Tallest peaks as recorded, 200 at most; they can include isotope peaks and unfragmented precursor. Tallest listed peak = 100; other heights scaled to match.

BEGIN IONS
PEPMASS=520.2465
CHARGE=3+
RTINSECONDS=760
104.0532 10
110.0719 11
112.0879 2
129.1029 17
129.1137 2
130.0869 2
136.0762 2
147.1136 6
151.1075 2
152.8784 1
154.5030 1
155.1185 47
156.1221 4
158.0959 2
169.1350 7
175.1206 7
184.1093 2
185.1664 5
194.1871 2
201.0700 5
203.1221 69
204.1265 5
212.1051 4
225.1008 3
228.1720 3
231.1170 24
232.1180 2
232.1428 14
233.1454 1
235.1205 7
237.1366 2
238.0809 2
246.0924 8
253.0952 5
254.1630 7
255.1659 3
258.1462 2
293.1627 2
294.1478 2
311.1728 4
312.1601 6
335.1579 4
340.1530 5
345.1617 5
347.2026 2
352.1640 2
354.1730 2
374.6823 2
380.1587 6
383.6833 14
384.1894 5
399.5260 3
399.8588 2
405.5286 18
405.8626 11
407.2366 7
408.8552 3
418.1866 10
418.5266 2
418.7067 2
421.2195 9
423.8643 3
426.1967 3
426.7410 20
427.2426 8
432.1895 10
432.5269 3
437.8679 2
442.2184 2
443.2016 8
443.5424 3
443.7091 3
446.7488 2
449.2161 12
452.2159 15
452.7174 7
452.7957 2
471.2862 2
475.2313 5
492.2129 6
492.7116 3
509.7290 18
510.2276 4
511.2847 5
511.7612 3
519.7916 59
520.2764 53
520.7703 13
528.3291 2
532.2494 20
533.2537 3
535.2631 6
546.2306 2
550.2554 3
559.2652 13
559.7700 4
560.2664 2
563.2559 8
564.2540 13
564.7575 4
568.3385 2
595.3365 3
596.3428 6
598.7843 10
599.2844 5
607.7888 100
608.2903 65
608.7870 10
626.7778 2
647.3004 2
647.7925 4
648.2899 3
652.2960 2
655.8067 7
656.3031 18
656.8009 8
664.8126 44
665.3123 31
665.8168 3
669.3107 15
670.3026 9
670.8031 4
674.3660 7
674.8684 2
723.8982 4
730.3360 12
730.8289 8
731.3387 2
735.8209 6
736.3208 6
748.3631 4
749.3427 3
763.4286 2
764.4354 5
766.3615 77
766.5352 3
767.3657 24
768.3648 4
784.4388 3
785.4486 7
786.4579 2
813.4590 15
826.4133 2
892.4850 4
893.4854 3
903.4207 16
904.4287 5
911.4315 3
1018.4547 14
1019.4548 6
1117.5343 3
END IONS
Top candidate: VMNPVDHPHGGGEGR
Probability correct: 99%
PTMs: none
Calculated monoisotopic mass: 1557.7107 Da
Precursor mass error: +4.5 ppm
Explained intensity: 61%
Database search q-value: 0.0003
Neutral mass: 1557.718 Da
Order taken from the database: G11-E13
What each peak is: 175.1206 -> y1 | 232.1428 -> y2 | 475.2313 -> y5 | 532.2494 -> y6 | 669.3107 -> y7 | 335.1579 -> y7^2 | 766.3615 -> y8 | 383.6833 -> y8^2 | 903.4207 -> y9 | 452.2159 -> y9^2 | 1018.4547 -> y10 | 509.7290 -> y10^2 | 1117.5343 -> y11 | 559.2652 -> y11^2 | 607.7888 -> y12^2 | 405.5286 -> y12^3 | 664.8126 -> y13^2 | 443.5424 -> y13^3 | 730.3360 -> y14^2 | 231.1170 -> b2 | 345.1617 -> b3 | 442.2184 -> b4 | 656.3031 -> b6 | 158.0959 -> y1-NH3 | 652.2960 -> y7-NH3 | 748.3631 -> y8-H2O | 749.3427 -> y8-NH3 | 374.6823 -> y8-H2O^2 | 443.2016 -> y9-H2O^2 | 443.7091 -> y9-NH3^2 | 550.2554 -> y11-H2O^2 | 598.7843 -> y12-H2O^2 | 655.8067 -> y13-H2O^2 | 203.1221 -> a2 | 184.1093 -> NP-CO internal | 212.1051 -> NP internal | 225.1008 -> DH-CO internal | 235.1205 -> HP internal | 246.0924 -> MN internal | 253.0952 -> DH internal | 311.1728 -> NPV internal | 312.1601 -> PVD internal | 352.1640 -> VDH internal | 449.2161 -> PVDH internal | 104.0532 -> imm(M) | 110.0719 -> imm(H) | 112.0879 -> imm(R-NH3) | 129.1137 -> imm(R) | 204.1265 -> a2 13C | 232.1180 -> b2 13C | 233.1454 -> y2 13C | 405.8626 -> y12^3 13C | 452.7174 -> y9^2 13C | 510.2276 -> y10^2 13C | 533.2537 -> y6 13C | 559.7700 -> y11^2 13C | 560.2664 -> y11^2 13C2 | 599.2844 -> y12-H2O^2 13C | 608.2903 -> y12^2 13C | 608.7870 -> y12^2 13C2 | 665.3123 -> y13^2 13C | 665.8168 -> y13^2 13C2 | 767.3657 -> y8 13C | 768.3648 -> y8 13C2 | 904.4287 -> y9 13C | 1019.4548 -> y10 13C

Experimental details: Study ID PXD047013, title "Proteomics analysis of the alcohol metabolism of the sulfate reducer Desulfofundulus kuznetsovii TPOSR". Organism: Desulfofundulus sp. TPOSR. Experimental condition: strain: TPOSR (DSM 110707); genome: GCF_011393055.1; material: cells; treatment: lactate (20 mM) as electron donor; time: mid-exponential phase. Digestion was done with trypsin. Instrument = Orbitrap Exploris 480; fragmentation = HCD.